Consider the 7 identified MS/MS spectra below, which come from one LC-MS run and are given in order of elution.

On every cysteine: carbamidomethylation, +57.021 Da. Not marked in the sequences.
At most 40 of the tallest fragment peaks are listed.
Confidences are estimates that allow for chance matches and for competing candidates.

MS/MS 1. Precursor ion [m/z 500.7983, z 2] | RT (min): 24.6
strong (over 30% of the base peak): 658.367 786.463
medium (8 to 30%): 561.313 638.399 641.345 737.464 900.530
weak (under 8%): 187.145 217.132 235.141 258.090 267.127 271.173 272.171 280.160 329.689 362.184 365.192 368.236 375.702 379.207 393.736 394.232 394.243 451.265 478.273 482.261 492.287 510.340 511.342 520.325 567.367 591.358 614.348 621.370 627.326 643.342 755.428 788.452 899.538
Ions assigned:
ion	m/z
y4	561.313
y5	658.367
y5^2+	329.689
y6	786.463
y6^2+	393.736
y7	899.538
y2-NH3	271.173
y5-NH3	641.345
a2	187.145
prec-NH3^2+	492.287
PC internal	258.090
Proposed sequence: TLKPCLLR
Confidence: very high, 99%
Other possibilities: none
Calculated monoisotopic mass: 999.5899 Da | Bond coverage: 4 of 7 | Order not fixed by the main ion series: C5-R8
Probable co-eluting peptide: VYVQHLLK [z=2] - y4 510.340, b5 627.326, y5 638.399, y6 737.464, y7 900.530

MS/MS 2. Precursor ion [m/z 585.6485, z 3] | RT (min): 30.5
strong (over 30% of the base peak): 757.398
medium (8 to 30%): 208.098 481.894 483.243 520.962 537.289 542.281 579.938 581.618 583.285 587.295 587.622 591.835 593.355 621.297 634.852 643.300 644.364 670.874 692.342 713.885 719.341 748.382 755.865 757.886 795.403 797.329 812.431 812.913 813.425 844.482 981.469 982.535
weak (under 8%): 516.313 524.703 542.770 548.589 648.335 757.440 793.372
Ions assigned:
ion	m/z
y4	516.313
y5	644.364
y7	844.482
y11^2+	634.852
y13^2+	713.885
y14^2+	757.398
b14^2+	748.382
y15-H2O^2+	812.431
y15-NH3^2+	812.913
b7-H2O	643.300
b10-NH3	981.469
Proposed sequence: LQSSASSIHSLQQQLK
Confidence: high, 90%
Other possibilities: none
Calculated monoisotopic mass: 1753.9323 Da | Bond coverage: 7 of 15 | Order not fixed by the main ion series: L1-Q2, S4-A5, S6-H9, S10-L11, L15-K16

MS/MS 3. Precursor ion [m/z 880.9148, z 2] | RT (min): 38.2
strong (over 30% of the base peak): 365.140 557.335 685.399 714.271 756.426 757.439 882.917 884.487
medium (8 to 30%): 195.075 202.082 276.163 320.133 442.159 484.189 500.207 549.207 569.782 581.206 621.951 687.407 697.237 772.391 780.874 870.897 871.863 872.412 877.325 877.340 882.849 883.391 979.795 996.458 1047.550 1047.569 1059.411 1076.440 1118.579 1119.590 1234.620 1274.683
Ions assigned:
ion	m/z
y2	276.163
y5	557.335
y6	685.399
y7	756.426
y8	884.487
y9	1047.550
y10	1118.579
b2	202.082
b3	365.140
b6	714.271
b7	877.340
b9	1076.440
b6-NH3	697.237
b9-NH3	1059.411
prec-NH3^2+	872.412
YYD internal	442.159
Proposed sequence: SNYYDAYQAQPLATR
Confidence: very high, 99%
Other possibilities: none
Calculated monoisotopic mass: 1759.8166 Da | Bond coverage: 9 of 14 | Order not fixed by the main ion series: S1-N2, Y4-D5, P11-A13, T14-R15

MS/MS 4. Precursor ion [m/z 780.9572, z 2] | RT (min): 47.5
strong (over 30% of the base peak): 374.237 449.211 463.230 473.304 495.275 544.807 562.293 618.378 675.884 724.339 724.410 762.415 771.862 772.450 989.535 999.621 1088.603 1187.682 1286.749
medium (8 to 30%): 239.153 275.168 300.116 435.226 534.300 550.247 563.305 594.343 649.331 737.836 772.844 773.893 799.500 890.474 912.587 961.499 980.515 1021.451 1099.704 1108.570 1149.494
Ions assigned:
ion	m/z
y2	275.168
y3	374.237
y4	473.304
y7	799.500
y8	912.587
y9	999.621
y11^2+	618.378
y12^2+	675.884
y13^2+	724.410
b4	463.230
b5	562.293
b6	649.331
b7	762.415
b8	890.474
b9	989.535
b9^2+	495.275
b10	1088.603
b10^2+	544.807
b11	1187.682
b11^2+	594.343
b12	1286.749
a5	534.300
prec-NH3^2+	772.450
PDHV internal	449.211
Proposed sequence: LPDHVSIQVVVVQK
Confidence: very high, 99%
Other possibilities: none
Calculated monoisotopic mass: 1559.9035 Da | Bond coverage: 12 of 13 | Order not fixed by the main ion series: Q13-K14

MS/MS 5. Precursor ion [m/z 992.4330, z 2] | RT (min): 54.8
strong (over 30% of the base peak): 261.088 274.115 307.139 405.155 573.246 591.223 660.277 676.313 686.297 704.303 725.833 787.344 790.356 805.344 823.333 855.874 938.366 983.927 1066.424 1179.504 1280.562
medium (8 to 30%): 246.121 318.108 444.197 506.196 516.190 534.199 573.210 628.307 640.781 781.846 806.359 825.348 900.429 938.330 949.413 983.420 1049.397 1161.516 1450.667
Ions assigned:
ion	m/z
y2	307.139
y3	444.197
y4	573.246
y5	660.277
y6	823.333
y7	938.366
y8	1066.424
y9	1179.504
y10	1280.562
y10^2+	640.781
y12	1450.667
y12^2+	725.833
y13^2+	790.356
y14^2+	855.874
b2	274.115
b3	405.155
b4	534.199
b5	591.223
b6	704.303
b7	805.344
b10	1161.516
y8-NH3	1049.397
y13-NH3^2+	781.846
b4-H2O	516.190
b5-H2O	573.210
b6-H2O	686.297
b7-H2O	787.344
b8-H2O	900.429
a2	246.121
a6	676.313
prec-H2O^2+	983.420
prec-NH3^2+	983.927
ME internal	261.088
MEG internal	318.108
Proposed sequence: SWMEGLTLQDYSEHCK
Confidence: very high, 99%
Other possibilities: none
Calculated monoisotopic mass: 1982.8502 Da | Bond coverage: 13 of 15 | Order not fixed by the main ion series: S1-W2, C15-K16

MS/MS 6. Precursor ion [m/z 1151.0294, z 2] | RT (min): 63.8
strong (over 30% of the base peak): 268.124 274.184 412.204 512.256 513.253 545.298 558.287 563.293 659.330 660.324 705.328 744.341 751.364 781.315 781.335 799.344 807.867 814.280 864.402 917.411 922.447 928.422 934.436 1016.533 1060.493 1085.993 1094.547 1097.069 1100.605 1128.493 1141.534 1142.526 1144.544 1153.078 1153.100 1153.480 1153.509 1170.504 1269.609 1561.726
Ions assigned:
ion	m/z
y2	274.184
y5	545.298
y6	705.328
y8	917.411
y14^2+	807.867
y15^2+	864.402
b11	1269.609
y14-NH3^2+	799.344
Proposed sequence: DVEETLFQVAHDPDCGDVVR
Confidence: high, 90%
Other possibilities: none
Calculated monoisotopic mass: 2300.0379 Da | Bond coverage: 7 of 19 | Order not fixed by the main ion series: D1-T5, F7-H11, P13-D14, G16-V18, V19-R20

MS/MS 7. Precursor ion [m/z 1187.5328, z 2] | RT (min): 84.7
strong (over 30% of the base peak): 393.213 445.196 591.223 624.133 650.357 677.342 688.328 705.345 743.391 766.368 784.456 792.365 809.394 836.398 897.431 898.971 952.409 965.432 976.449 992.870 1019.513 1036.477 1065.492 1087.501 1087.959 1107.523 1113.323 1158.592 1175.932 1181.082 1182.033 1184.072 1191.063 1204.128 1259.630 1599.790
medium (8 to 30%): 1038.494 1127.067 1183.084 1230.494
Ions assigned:
ion	m/z
y7	836.398
y8	965.432
y9	1036.477
y10	1107.523
b4	445.196
b6	705.345
b7	792.365
b8	952.409
b9	1065.492
Proposed sequence: SIEDFISCLDSAAEACDIMVK
Confidence: high, 90%
Other possibilities: none
Calculated monoisotopic mass: 2373.0538 Da | Bond coverage: 9 of 20 | Order not fixed by the main ion series: S1-D4, F5-I6, D10-S11, A15-K21

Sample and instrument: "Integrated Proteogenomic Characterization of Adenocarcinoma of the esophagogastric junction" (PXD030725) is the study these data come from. The sample is from Homo sapiens. Digestion: trypsin. The instrument in this experiment was autoflex.